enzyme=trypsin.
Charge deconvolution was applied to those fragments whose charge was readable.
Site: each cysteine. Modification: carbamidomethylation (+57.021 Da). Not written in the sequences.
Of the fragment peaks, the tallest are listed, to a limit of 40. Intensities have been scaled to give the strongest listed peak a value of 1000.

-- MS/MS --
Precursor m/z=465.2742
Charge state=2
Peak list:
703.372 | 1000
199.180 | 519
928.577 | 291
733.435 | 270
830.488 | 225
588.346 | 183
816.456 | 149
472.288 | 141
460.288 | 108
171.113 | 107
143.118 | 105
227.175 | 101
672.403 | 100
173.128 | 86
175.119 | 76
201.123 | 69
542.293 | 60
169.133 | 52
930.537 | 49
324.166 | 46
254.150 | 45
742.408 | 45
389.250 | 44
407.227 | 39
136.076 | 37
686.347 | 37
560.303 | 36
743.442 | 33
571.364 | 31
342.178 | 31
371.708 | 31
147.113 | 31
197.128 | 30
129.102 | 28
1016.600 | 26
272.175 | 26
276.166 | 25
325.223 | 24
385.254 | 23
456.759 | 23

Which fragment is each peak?
175.119 (y1); 276.166 (y2); 389.250 (y3); 460.288 (y4); 588.346 (y5); 703.372 (y6); 816.456 (y7); 227.175 (b2); 686.347 (y6-NH3); 199.180 (a2); 456.759 (precursor-NH3++)

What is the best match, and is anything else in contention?
* LIDQALTR	0.99

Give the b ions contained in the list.
b2.

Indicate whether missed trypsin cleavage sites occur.
No missed sites.

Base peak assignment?
Ion y6 is the peak at m/z 703.372: the last 6 residues (DQALTR), charge 1+.

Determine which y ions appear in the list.
y1, y2, y3, y4, y5, y6 and y7.